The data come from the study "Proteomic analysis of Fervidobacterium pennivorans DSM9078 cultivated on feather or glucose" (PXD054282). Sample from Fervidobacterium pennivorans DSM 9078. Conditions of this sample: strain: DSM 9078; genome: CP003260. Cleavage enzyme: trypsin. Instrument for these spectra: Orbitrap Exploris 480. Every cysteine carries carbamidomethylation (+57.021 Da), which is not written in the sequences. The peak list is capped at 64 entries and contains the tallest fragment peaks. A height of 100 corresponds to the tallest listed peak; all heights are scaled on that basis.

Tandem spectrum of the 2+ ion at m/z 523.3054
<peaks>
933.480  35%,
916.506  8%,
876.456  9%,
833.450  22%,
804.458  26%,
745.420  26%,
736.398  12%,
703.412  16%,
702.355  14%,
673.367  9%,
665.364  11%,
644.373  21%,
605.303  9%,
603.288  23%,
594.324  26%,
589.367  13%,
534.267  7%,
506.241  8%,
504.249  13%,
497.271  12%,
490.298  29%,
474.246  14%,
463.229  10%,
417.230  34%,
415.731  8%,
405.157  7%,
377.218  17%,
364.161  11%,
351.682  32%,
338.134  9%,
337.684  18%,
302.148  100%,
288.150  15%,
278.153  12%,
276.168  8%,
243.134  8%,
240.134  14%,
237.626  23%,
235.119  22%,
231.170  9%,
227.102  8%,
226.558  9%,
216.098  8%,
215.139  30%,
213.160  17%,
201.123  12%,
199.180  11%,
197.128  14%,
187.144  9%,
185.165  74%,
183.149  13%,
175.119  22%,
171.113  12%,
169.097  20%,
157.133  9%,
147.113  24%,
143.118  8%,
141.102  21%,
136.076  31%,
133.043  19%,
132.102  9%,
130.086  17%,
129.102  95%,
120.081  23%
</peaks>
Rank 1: LVPAAPHEVL
Confidence in the match: very strong, 99%
Modifications: none | Formula: C49H80N12O13 | Explained intensity: 18% | Bonds covered: 7 of 9 | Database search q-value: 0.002 | Neutral mass: 1044.596 Da | Specificity: one end was not made by the enzyme
What each peak is: y1 = 132.102 | y2 = 231.170 | y4 = 497.271 | y5 = 594.324 | y6 = 665.364 | y7 = 736.398 | y8 = 833.450 | y8²⁺ = 417.230 | b2 = 213.160 | a2 = 185.165